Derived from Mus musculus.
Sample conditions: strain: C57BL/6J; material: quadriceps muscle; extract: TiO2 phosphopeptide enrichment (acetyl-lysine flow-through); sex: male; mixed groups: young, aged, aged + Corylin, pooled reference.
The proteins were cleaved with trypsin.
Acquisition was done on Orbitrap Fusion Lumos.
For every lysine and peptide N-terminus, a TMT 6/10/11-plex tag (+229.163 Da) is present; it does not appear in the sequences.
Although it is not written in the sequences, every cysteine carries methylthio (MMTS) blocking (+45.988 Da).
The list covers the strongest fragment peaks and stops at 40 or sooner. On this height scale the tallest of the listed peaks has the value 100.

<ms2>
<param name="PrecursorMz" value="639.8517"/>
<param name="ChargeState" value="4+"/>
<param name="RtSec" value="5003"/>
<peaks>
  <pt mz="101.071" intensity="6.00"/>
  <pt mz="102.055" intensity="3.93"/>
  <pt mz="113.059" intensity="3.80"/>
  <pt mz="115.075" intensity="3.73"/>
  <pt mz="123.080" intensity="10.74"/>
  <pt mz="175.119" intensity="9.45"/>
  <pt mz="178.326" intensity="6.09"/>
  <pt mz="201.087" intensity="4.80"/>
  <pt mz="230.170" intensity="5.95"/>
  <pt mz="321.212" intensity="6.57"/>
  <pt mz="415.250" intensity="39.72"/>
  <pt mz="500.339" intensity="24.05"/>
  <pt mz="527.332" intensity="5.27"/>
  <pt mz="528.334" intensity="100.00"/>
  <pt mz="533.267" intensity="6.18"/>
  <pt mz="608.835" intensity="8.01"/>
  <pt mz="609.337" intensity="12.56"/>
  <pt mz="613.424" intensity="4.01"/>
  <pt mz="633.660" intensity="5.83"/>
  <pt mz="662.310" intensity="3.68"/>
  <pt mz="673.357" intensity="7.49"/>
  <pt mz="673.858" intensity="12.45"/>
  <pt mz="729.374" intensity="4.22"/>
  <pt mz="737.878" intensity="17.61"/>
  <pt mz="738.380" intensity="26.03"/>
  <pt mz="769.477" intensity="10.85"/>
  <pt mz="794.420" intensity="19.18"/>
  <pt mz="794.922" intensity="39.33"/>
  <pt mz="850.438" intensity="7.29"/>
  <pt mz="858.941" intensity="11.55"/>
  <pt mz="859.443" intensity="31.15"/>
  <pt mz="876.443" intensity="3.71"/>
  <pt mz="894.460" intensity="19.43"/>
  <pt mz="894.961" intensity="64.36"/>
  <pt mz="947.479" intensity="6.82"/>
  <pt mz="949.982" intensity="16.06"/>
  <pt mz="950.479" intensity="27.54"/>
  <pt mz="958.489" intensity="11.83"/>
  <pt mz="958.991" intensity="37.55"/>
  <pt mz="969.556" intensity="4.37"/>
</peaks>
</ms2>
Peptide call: ANLLQAEIEELRATLEQTER, probability 99%
Molecular formula: C106[13C]4H187N30[15N]O38; Theoretical neutral mass: 2555.3758 Da; Matched intensity: 61%; Cleavages seen: 14 of 19; Stretches of unproven order: A1-N2, L11-R12, T14-L15, Q17-E19
What each peak is:
175.12 y1
533.27 y4
662.31 y5
876.44 y7
947.48 y8
608.84 y10²⁺
673.36 y11²⁺
737.88 y12²⁺
794.42 y13²⁺
858.94 y14²⁺
894.46 y15²⁺
958.49 y16²⁺
415.25 b2
528.33 b3
769.48 b5
969.56 b7
949.98 y16-NH3²⁺
500.34 a3
201.09 internal AE
101.07 Q immonium
102.06 E immonium
230.17 whole tag
738.38 y12²⁺ 13C
950.48 y16-NH3²⁺ 13C